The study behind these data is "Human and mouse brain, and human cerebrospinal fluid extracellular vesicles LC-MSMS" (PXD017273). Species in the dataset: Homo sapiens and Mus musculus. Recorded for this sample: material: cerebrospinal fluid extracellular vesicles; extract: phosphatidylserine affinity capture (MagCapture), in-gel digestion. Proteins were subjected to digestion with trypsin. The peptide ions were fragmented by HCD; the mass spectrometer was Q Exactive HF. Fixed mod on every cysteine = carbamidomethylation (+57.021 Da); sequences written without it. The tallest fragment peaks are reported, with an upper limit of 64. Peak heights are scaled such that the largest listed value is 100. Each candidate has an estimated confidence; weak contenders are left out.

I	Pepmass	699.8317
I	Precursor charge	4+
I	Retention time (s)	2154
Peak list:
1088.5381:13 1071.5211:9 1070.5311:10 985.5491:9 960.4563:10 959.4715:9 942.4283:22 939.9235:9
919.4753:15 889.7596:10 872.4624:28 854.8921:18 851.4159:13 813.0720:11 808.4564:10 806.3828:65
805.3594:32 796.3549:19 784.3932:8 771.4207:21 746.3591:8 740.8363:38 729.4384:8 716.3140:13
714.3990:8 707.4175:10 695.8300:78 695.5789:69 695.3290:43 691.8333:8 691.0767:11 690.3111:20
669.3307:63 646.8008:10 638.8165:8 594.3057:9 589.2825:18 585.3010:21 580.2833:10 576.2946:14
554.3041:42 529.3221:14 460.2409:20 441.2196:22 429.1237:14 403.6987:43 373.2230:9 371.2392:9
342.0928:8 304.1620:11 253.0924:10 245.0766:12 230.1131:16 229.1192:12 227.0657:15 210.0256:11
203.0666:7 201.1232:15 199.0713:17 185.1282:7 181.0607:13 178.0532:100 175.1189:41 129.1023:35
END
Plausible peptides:
#1 EDDSIRPFKVETSDEEIHDLHQ[Deamidated]R (99%)
Modifications: deamidation on Q22; Formula: C118H182N34O45; Calculated mass: 2795.2998 Da; Error: -0.8 ppm; Matched intensity: 69%; Organism: Homo sapiens; Residues whose order the peaks leave open: S4-R6, P7-K9
Fragment annotation: prec-NH3^4+ isotope (695.83) | prec-NH3^4+ (695.58) | y6 (806.38) | y5 (669.33) | prec-H2O^4+ (695.33) | y6^2+ (403.70) | y4 (554.30) | y1 (175.12) | y12^2+ (740.84) | y13^2+ (805.36) | y3 (441.22) | b8-H2O (942.43) | b10-H2O^2+ (585.30) | y11^2+ (690.31) | y7^2+ (460.24) | y9^2+ (589.28) | y14^2+ (854.89) | y7 (919.48) | b2-H2O (227.07) | int SI (201.12) | int RPFK (529.32) | b4-H2O (429.12) | b9 (1088.54) | b6 (716.31) | y21^3+ (851.42) | b2 (245.08) | int VE (229.12) | y20^3+ (813.07) | y2 (304.16) | y22^3+ (889.76) | y10^2+ (646.80) | int HD (253.09) | y9-H2O^2+ (580.28) | b9-H2O (1070.53) | int PFK (373.22) | b10^2+ (594.31) | b3-H2O (342.09) | y21^4+ (638.82) | int DS (203.07)